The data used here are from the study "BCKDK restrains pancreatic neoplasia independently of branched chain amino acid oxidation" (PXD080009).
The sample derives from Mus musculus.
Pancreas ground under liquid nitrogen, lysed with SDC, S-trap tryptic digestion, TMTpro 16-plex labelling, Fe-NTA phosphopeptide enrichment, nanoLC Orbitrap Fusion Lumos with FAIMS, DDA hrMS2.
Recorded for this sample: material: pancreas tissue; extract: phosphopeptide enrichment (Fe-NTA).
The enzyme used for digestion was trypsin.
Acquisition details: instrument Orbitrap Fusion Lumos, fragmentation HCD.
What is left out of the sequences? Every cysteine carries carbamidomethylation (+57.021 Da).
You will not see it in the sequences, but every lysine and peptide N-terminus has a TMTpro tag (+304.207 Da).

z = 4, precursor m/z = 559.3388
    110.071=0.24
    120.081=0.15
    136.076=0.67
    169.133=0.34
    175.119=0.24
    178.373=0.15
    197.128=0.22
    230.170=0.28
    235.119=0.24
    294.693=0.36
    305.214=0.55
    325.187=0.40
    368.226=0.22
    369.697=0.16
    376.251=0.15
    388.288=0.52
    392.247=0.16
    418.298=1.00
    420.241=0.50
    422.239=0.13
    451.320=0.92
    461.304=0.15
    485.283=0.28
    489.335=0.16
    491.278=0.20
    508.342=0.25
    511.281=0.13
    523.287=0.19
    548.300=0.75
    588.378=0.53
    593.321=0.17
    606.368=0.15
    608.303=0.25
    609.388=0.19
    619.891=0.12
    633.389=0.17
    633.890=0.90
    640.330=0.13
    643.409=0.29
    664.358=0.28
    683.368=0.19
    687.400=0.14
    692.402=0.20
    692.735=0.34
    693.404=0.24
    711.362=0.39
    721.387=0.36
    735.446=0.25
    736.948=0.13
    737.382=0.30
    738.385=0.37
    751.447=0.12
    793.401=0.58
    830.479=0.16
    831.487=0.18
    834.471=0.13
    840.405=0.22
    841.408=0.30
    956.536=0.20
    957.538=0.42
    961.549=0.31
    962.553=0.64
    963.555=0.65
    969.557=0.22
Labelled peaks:
451.32,y1 +K
588.38,y2 +H
294.69,y2++
735.45,y3 +F
368.23,y3++
969.56,y5 +PH
485.28,y5++
110.07,immonium H
120.08,immonium F
305.21,intact tag
Ranking:
* NGMILKPHFHK | 90%
PTMs: only the fixed ones; Calculated monoisotopic mass: 2233.3339 Da; Precursor error: -3.5 ppm; Share of listed intensity explained: 19%; Backbone bonds with an ion: 4 of 10; From protein: Large ribosomal subunit protein eL13 (Rpl13, P47963); Organism: Mus musculus; Observed mass: 2233.326 Da